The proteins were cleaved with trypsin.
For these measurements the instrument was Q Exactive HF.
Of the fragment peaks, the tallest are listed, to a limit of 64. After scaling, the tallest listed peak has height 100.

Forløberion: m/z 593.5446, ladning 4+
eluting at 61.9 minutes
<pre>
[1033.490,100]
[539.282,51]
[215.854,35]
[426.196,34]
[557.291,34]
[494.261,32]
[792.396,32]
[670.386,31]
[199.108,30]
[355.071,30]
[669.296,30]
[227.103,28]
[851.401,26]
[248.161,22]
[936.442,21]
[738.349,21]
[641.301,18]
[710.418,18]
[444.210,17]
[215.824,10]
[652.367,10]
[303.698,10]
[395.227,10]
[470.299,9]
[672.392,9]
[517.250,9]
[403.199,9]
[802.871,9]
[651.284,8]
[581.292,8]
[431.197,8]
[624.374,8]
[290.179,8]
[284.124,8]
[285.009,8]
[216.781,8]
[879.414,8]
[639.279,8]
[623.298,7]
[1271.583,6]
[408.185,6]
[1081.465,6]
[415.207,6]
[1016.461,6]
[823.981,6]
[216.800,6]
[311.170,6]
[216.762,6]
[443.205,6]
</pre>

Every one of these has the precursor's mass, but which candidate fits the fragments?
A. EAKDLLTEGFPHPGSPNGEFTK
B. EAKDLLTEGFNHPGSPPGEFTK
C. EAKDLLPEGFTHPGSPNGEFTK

Final answer: C, EAKDLLPEGFTHPGSPNGEFTK. b and y ions that find a matching peak: 12 for A, 7 for B and 15 for C.

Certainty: high, 99%
Explained peaks:
199.108 int PE-CO
227.103 int PE
248.161 y2
284.124 int PEG
311.170 b3-H2O
395.227 y3
426.196 b4-H2O
443.205 int GFTH
444.210 b4
470.299 int KDLL
517.250 y10++
539.282 b5-H2O
557.291 b5
581.292 y5
652.367 b6-H2O
669.296 int PEGFTH
670.386 b6
738.349 y14++
792.396 y7
802.871 y15++
851.401 y16++
879.414 y8
936.442 y9
1016.461 y10-NH3
1033.490 y10
1271.583 y12